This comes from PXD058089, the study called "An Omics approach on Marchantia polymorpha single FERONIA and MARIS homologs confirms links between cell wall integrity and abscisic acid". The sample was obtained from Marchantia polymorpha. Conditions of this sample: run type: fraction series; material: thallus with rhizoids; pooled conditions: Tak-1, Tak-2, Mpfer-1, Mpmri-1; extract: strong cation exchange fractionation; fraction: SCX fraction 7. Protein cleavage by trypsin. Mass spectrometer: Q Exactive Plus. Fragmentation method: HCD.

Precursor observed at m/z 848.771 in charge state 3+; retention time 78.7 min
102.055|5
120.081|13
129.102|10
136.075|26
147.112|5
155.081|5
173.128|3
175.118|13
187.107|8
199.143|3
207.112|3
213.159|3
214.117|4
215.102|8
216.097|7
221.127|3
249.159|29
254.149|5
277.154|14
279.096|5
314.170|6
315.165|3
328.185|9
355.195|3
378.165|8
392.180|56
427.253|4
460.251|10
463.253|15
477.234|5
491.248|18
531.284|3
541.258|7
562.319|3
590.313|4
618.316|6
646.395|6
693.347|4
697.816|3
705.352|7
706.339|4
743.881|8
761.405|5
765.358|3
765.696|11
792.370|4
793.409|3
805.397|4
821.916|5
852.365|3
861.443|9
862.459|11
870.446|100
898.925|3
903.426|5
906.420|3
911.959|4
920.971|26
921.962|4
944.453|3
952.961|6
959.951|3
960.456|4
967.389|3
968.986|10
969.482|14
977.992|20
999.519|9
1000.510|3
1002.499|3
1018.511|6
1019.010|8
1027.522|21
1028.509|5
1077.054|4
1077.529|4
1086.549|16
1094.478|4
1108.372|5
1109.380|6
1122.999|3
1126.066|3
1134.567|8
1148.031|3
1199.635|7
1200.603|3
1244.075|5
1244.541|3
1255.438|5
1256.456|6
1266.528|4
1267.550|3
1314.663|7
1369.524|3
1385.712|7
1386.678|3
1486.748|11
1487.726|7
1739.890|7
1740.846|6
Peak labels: 175.118 is y1 +R | 646.395 is y6 | 761.405 is y7 +D | 862.459 is y8 +T | 999.519 is y9 +H | 1086.549 is y10 +S | 1199.635 is y11 +I | 1314.663 is y12 +D | 1385.712 is y13 +A | 693.347 is y13++ | 1486.748 is y14 +T | 743.881 is y14++ | 793.409 is y15++ +V | 821.916 is y16++ +G | 1739.890 is y17 +P | 870.446 is y17++ | 920.971 is y18++ +T | 977.992 is y19++ +N | 1027.522 is y20++ +V | 1077.054 is y21++ +V | 1134.567 is y22++ +D | 277.154 is b2 +LY | 392.180 is b3 +D | 491.248 is b4 +V | 590.313 is b5 +V | 805.397 is b7 +NT | 861.443 is y17-H2O++ | 911.959 is y18-H2O++ | 968.986 is y19-H2O++ | 969.482 is y19-NH3++ | 1018.511 is y20-H2O++ | 1019.010 is y20-NH3++ | 1126.066 is y22-NH3++ | 1077.529 is b21-H2O++ | 249.159 is a2 | 463.253 is a4 | 562.319 is a5 | 155.081 is int PG | 187.107 is int DV-CO | 199.143 is int VV | 214.117 is int VN | 215.102 is int DV | 216.097 is int NT | 254.149 is int PGV | 279.096 is int YD | 314.170 is int DVV | 315.165 is int VNT | 355.195 is int TPGV | 378.165 is int YDV | 477.234 is int YDVV | 541.258 is int PGVTAD | 136.075 is Imm-Y
Plausible peptides:
* LYDVVNTPGVTADISHTDTTAVVR (confidence 0.99)
Calculated monoisotopic mass: 2543.2867 Da | Explained intensity: 73% | Bonds covered: 18 of 23 | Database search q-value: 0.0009 | Measured neutral mass: 2543.291 Da | Specificity: one end was not made by the enzyme